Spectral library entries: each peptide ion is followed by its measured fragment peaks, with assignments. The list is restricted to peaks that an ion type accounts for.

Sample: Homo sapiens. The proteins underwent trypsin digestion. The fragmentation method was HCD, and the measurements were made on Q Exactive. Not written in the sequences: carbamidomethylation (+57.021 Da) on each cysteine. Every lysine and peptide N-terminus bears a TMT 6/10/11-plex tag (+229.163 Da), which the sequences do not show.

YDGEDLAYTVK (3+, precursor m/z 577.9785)
ion 136.076: 41.0 <immonium Y>, ion 173.128: 6.2 <internal TV-CO>, ion 183.113: 1.2 <internal TV-H2O>, ion 201.123: 3.3 <internal TV>, ion 230.170: 33.7 <cleaved tag>,
ion 237.123: 4.9 <internal YT-CO>, ion 247.108: 2.5 <internal YT-H2O>, ion 265.118: 2.9 <internal YT>, ion 365.239: 5.3 <a1+>, ion 376.276: 59.2 <y1+>,
ion 393.234: 5.2 <b1+>, ion 475.344: 38.7 <y2+>, ion 508.260: 11.6 <b2+>, ion 565.282: 8.5 <b3+>, ion 666.331: 2.6 <a4+>,
ion 676.313: 1.2 <b4-H2O+>, ion 694.324: 10.1 <b4+>, ion 721.442: 3.4 <y4-H2O+>, ion 739.456: 12.9 <y4+>, ion 809.352: 100.0 <b5+>,
ion 810.489: 1.4 <y5+>, ion 894.442: 3.2 <a6+>, ion 922.437: 21.2 <b6+>, ion 965.479: 3.5 <a7+>, ion 993.473: 15.4 <b7+>,
ion 1239.570: 1.5 <b9-H2O+>
Reliability: 0.99

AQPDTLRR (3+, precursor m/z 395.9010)
ion 157.108: 7.6 <y1-H2O+>, ion 158.092: 13.1 <y1-NH3+>, ion 175.119: 100.0 <y1+>, ion 230.170: 83.3 <cleaved tag>, ion 273.179: 64.3 <y4++>,
ion 273.211: 15.2 <a1+>, ion 301.207: 53.5 <b1+>, ion 314.193: 16.5 <y2-NH3+>, ion 331.219: 3.2 <y2+>, ion 371.240: 3.2 <internal TLR>,
ion 379.219: 8.2 <y6++>, ion 401.271: 15.4 <a2+>, ion 412.239: 11.1 <b2-NH3+>, ion 427.277: 17.7 <y3-NH3+>, ion 429.266: 69.3 <b2+>,
ion 528.325: 19.0 <y4-NH3+>, ion 545.353: 3.3 <y4+>, ion 583.319: 8.8 <internal PDTLR>, ion 641.345: 27.1 <b4+>, ion 643.351: 7.2 <y5-NH3+>,
ion 740.403: 10.9 <y6-NH3+>
Reliability: 0.99

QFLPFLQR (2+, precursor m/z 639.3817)
ion 120.081: 22.0 <immonium F>, ion 158.092: 11.1 <y1-NH3+>, ion 175.119: 66.6 <y1+>, ion 217.134: 18.1 <internal PF-CO>, ion 230.170: 82.4 <cleaved tag>,
ion 242.150: 9.9 <internal LQ>, ion 245.128: 27.4 <internal PF>, ion 261.160: 5.8 <internal FL>, ion 286.151: 16.5 <y2-NH3+>, ion 303.178: 8.0 <y2+>,
ion 330.234: 31.9 <a1+>, ion 358.212: 11.2 <internal FLP>, ion 358.229: 63.7 <b1+>, ion 399.234: 9.3 <y3-NH3+>, ion 416.261: 6.5 <y3+>,
ion 477.303: 17.1 <a2+>, ion 486.270: 10.8 <internal PFLQ>, ion 505.297: 82.6 <b2+>, ion 563.330: 5.1 <y4+>, ion 590.387: 15.8 <a3+>,
ion 618.381: 100.0 <b3+>, ion 630.873: 5.5 <p-NH3++>, ion 643.356: 28.1 <y5-NH3+>, ion 660.383: 43.5 <y5+>, ion 715.433: 7.8 <b4+>,
ion 756.440: 5.9 <y6-NH3+>, ion 773.468: 18.5 <y6+>, ion 834.508: 16.8 <a5+>, ion 862.503: 39.7 <b5+>, ion 920.536: 31.1 <y7+>,
ion 975.586: 8.9 <b6+>
Reliability: 0.99

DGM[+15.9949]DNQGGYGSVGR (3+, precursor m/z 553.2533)
ion 136.076: 76.8 <immonium Y>, ion 158.092: 22.3 <y1-NH3+>, ion 175.119: 31.9 <y1+>, ion 215.114: 9.3 <y2-NH3+>, ion 230.077: 18.4 <internal DN>,
ion 230.170: 60.9 <cleaved tag>, ion 232.141: 13.1 <y2+>, ion 331.209: 6.9 <y3+>, ion 345.197: 24.1 <b1+>, ion 402.219: 53.2 <b2+>,
ion 418.241: 18.5 <y4+>, ion 458.232: 6.7 <y5-NH3+>, ion 475.262: 100.0 <y5+>, ion 485.256: 8.4 <b3-CH4SO+>, ion 549.254: 49.2 <b3+>,
ion 600.281: 28.0 <b4-CH4SO+>, ion 638.325: 26.3 <y6+>, ion 664.281: 16.2 <b4+>, ion 695.347: 44.7 <y7+>, ion 714.328: 6.0 <b5-CH4SO+>,
ion 752.370: 68.7 <y8+>, ion 778.322: 7.5 <b5+>, ion 863.402: 9.4 <y9-NH3+>
Reliability: 0.99

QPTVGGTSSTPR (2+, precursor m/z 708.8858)
ion 171.113: 4.6 <internal PT-CO>, ion 175.119: 6.1 <y1+>, ion 199.108: 3.3 <internal PT>, ion 230.170: 98.9 <cleaved tag>, ion 255.145: 39.9 <y2-NH3+>,
ion 272.172: 14.7 <y2+>, ion 330.234: 73.7 <a1+>, ion 358.229: 98.7 <b1+>, ion 556.330: 4.8 <b3+>, ion 655.398: 17.6 <b4+>,
ion 700.376: 15.3 <p-NH3++>, ion 705.357: 5.8 <y7+>, ion 762.371: 16.1 <y8+>, ion 870.487: 5.8 <b7+>, ion 962.492: 6.2 <y10+>,
ion 1044.549: 5.6 <b9+>, ion 1059.542: 100.0 <y11+>
Reliability: 0.99

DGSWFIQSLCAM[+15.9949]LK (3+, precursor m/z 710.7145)
ion 120.081: 69.6 <immonium F>, ion 133.043: 8.0 <immonium C(cam)>, ion 159.092: 15.9 <immonium W>, ion 230.170: 69.2 <cleaved tag>, ion 345.197: 9.6 <b1+>,
ion 376.276: 50.0 <y1+>, ion 471.350: 6.3 <y2-H2O+>, ion 489.250: 36.2 <b3+>, ion 489.360: 21.9 <y2+>, ion 572.398: 11.2 <y3-CH4SO+>,
ion 643.435: 22.7 <y4-CH4SO+>, ion 647.336: 21.8 <a4+>, ion 657.319: 6.8 <b4-H2O+>, ion 675.330: 69.0 <b4+>, ion 794.403: 24.0 <a5+>,
ion 803.465: 30.0 <y5-CH4SO+>, ion 822.399: 100.0 <b5+>, ion 907.489: 5.9 <a6+>, ion 916.549: 9.7 <y6-CH4SO+>, ion 935.483: 32.2 <b6+>,
ion 1003.581: 15.6 <y7-CH4SO+>, ion 1063.541: 11.4 <b7+>, ion 1150.572: 6.5 <b8+>
Reliability: 0.90